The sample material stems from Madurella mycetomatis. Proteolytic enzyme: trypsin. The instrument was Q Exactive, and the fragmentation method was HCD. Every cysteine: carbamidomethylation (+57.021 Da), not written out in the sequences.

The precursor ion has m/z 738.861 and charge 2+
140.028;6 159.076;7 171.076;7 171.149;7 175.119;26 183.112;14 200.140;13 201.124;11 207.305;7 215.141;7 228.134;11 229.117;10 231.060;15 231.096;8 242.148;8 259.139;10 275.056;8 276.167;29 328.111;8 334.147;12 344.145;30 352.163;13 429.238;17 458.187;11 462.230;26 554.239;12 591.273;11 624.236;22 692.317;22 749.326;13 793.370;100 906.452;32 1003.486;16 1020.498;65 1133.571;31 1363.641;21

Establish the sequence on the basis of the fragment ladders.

The precursor at m/z 738.861, charge 2+, has a neutral mass of 1475.707 Da.

y series, reading in from the C-terminus, initial value water plus a proton (19.018):
y1 175.119: +156.101 = R
y2 276.167: +101.048 = T
y(n) 462.230: +186.063 = a mass that would fit W, or A + D, or E + G
y(n) 591.273: +129.043 = E
y(n) 692.317: +101.044 = T
y(n) 793.370: +101.053 = T
y(n) 906.452: +113.082 = L/I
y(n) 1020.498: +114.046 = N
y(n) 1133.571: +113.073 = L/I
y(n) 1363.641: +230.070 = a mass that would fit D + D
What remains between the final y ion and the whole peptide (MH+)? 113.07 = L/I

With a proton (1.007) as the starting point, the b ladder from the N-terminus reads:
b2 229.117: +228.110 = a mass that would fit D + L/I, or E + V, or M + P
b3 344.145: +115.028 = D

Across the two ladders, b 229.117 to the complement of y 1363.641: 115.04 = a mass that would fit D

Putting the steps together: L<gap 115.04>DLNLTTE<gap 186.063>TR. This is not a full sequence. Leu and Ile weigh the same, so both are written L.

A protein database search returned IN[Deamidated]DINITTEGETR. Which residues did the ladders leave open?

N[Deamidated] accounts for the 115.04 gap (calc. 115.027).
GE accounts for the 186.063 gap (calc. 186.064).
Its calculated mass is 1475.710 Da, and the precursor gives 1475.707.

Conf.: high
Fragment matches:
ion	m/z
y1	175.119
internal IN-CO	200.140
a2	201.124
internal IN	228.134
b2	229.117
internal N[Deamidated]D	231.060
internal TE	231.096
y2-NH3	259.139
y2	276.167
b3	344.145
internal N[Deamidated]DIN	458.187
y4	462.230
b5-NH3	554.239
y5	591.273
y6	692.317
y7	793.370
y8	906.452
y9	1020.498
y10	1133.571
y12	1363.641